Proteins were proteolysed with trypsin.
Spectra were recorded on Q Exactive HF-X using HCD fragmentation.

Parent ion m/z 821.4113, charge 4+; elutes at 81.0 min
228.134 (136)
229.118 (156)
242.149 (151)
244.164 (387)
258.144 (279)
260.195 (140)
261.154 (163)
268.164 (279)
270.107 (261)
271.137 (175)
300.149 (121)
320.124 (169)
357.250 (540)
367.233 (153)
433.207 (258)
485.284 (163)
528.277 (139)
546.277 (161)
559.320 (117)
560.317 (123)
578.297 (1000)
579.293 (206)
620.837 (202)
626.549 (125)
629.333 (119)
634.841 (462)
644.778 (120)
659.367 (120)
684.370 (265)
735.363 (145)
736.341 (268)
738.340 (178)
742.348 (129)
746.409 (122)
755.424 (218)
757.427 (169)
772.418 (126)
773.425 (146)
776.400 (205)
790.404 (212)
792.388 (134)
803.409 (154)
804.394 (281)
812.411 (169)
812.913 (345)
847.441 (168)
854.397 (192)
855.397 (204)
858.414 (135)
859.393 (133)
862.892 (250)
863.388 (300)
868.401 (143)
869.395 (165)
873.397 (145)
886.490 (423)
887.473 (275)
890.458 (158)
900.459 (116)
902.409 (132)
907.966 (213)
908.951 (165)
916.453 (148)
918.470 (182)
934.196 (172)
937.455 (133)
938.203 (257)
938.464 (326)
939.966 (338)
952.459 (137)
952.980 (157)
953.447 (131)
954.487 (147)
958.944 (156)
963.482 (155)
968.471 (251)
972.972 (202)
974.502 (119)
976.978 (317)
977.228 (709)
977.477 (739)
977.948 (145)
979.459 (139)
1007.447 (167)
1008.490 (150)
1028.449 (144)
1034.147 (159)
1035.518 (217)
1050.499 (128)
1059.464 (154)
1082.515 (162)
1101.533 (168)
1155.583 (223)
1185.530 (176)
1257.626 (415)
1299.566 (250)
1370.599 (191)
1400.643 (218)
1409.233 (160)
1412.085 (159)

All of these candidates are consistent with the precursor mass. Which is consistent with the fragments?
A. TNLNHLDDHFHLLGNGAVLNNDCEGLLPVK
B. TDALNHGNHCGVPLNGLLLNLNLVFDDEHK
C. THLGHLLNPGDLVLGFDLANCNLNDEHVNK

Selected: C, THLGHLLNPGDLVLGFDLANCNLNDEHVNK. Matches among the b and y ions: 1 for A, 0 for B and 17 for C.

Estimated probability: 0.99
Peak labels: {"261.154": "y2", "855.397": "y7", "968.471": "y8", "1082.515": "y9", "1185.530": "y10", "1299.566": "y11", "1370.599": "y12", "742.348": "y13 2+", "873.397": "y15 2+", "546.277": "b5", "659.367": "b6", "886.490": "b8", "1155.583": "b11", "578.297": "b11 2+", "634.841": "b12 2+", "684.370": "b13 2+", "900.459": "b17 2+", "270.107": "int(PGD)", "320.124": "int(GFD)", "433.207": "int(LGFD)"}